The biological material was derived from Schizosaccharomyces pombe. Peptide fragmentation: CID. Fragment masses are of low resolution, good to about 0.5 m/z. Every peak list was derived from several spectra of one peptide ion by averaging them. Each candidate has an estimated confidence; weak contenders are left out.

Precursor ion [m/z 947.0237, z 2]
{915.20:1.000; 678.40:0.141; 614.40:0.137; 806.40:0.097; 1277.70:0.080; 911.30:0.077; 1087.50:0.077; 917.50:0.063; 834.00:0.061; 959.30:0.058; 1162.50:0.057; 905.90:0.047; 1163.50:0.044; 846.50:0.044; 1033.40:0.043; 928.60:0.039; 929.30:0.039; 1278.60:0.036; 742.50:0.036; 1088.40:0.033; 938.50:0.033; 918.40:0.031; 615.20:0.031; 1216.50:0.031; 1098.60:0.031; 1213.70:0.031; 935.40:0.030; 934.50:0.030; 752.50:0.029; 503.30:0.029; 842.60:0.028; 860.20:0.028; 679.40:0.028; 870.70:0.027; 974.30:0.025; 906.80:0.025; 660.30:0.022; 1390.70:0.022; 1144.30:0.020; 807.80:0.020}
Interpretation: LLYLLDEVQKPSM(ox)TVK
Conf.: 99%
Other candidates: none close
Formula: C86H145N19O26S
From protein: Cytochrome c oxidase subunit 2 (cox2, P21534)
Species: Schizosaccharomyces pombe
Assignments:
- b4, 503.30
- y6-H2O, 660.30
- y6, 678.40
- y6 iso1, 679.40
- y13++, 752.50
- y7, 806.40
- y14++, 834.00
- b7, 860.20
- y8-NH3, 917.50
- y8-NH3 iso1, 918.40
- y8, 934.50
- b8, 959.30
- y9, 1033.40
- b9, 1087.50
- b9 iso1, 1088.40
- y10, 1162.50
- y10 iso1, 1163.50
- y11, 1277.70
- y11 iso1, 1278.60
- y12, 1390.70